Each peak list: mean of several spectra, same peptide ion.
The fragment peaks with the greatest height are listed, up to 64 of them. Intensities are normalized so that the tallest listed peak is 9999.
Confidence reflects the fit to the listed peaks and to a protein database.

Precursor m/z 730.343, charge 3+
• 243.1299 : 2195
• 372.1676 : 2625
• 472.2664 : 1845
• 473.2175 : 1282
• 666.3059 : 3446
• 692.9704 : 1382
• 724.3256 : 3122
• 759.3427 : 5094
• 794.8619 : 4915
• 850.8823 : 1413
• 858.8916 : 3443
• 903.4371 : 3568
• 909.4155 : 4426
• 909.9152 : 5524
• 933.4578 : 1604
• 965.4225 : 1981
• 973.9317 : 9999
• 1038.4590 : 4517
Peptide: IEETQAWSSSHSWSTPVEK
Reliability: 0.99
Modified residues: none
Formula: C96H141N25O34
Calculated monoisotopic mass: 2188.0073 Da
Explained intensity: 90%
Bonds covered: 9 of 18
Residues the ladder does not order: S8-H11, S12-T15, P16-K19
Fragment matches: 243.1299 [b2] | 372.1676 [b3] | 472.2664 [y4] | 473.2175 [b4] | 666.3059 [y12^2+] | 724.3256 [precursor-H2O^3+] | 759.3427 [y13^2+] | 794.8619 [y14^2+] | 858.8916 [y15^2+] | 909.4155 [y16^2+] | 909.9152 [y16^2+ iso1] | 933.4578 [y8] | 965.4225 [y17-NH3^2+] | 973.9317 [y17^2+] | 1038.4590 [y18^2+]

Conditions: organism=Zea mays. Fragmentation | CID.